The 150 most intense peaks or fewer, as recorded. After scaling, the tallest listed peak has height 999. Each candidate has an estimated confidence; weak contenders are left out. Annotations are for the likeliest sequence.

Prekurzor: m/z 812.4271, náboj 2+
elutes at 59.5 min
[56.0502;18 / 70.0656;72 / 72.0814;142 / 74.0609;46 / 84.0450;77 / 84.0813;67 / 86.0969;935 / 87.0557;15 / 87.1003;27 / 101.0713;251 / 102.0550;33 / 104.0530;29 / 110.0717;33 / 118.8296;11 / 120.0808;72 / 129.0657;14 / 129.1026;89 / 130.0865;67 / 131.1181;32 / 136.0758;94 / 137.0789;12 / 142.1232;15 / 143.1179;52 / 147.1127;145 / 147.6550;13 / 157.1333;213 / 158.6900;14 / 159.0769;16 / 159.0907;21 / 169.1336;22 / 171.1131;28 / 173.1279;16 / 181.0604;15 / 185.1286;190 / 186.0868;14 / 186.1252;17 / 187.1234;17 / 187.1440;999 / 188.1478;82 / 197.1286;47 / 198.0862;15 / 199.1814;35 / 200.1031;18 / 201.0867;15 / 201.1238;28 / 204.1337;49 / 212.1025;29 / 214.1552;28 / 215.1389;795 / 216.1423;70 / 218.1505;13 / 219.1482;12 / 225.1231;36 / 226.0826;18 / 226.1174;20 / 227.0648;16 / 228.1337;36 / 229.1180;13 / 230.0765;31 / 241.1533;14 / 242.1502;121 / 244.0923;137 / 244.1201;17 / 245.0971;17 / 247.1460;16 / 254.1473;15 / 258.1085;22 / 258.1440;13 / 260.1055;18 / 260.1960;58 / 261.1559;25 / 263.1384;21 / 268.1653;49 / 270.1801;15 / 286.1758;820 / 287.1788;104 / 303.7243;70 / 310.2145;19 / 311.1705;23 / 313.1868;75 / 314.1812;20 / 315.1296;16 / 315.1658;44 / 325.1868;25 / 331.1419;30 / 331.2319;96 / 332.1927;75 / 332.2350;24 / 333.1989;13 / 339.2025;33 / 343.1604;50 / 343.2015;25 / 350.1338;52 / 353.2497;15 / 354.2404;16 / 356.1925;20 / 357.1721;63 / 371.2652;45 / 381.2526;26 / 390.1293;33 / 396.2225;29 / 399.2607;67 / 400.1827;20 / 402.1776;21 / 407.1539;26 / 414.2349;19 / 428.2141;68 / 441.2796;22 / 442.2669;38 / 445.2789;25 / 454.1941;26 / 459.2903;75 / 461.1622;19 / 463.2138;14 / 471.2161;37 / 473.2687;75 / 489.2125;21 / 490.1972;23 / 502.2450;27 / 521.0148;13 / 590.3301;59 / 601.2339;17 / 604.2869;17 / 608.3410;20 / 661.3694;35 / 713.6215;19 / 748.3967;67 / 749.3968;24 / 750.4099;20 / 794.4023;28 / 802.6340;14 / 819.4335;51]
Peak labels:
ion	m/z
y_1	147.1127
y_2	260.1960
y_3	331.2319
y_4	459.2903
y_5	590.3301
y_6	661.3694
y_7	748.3967
y_8	819.4335
b_2	215.1389
b_3	286.1758
b_4	399.2607
y_1-H2O	129.1026
y_1-NH3	130.0865
y_4-H2O	441.2796
y_4-NH3	442.2669
y_11-H2O(2+)	604.2869
b_2-H2O	197.1286
b_3-H2O	268.1653
b_4-H2O	381.2526
a_1	74.0609
a_2	187.1440
a_4	371.2652
IA-CO internal	157.1333
AS internal	159.0769
IA internal	185.1286
QA internal	200.1031
LQ-CO internal	214.1552
LQ internal	242.1502
QD internal	244.0923
MQ internal	260.1055
ALQ internal	313.1868
AMQ internal	331.1419
DYA internal	350.1338
AMQA internal	402.1776
QDY internal	407.1539
ALQD internal	428.2141
Imm-Q-NH3	84.0450
Imm-K-NH3	84.0813
Imm-L/I	86.0969
Imm-Q	101.0713
Imm-M	104.0530
Imm-Y	136.0758
Imm-L/I M+1	87.1003
Imm-Y M+1	137.0789
a_2 M+1	188.1478
b_2 M+1	216.1423
QD internal M+1	245.0971
b_3 M+1	287.1788
y_3 M+1	332.2350
y_7 M+1	749.3968
Suggested sequence: TIALQDYASAMQALK (confident)
Modified residues: none
Calculated mass: 1622.8338 Da
Precursor mass error: +3.6 ppm
Explained intensity: 74%
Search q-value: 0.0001
Precursor neutral mass: 1622.840 Da

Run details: Sample source (organism): Fructobacillus tropaeoli. Experimental condition: strain: CRL 2034; material: cell-free extract; medium: MRSf; time: 24 h growth; extract: size-exclusion chromatography selenium peak fraction, trypsin digest. The digest was prepared with trypsin. These are HCD spectra acquired on Q Exactive HF.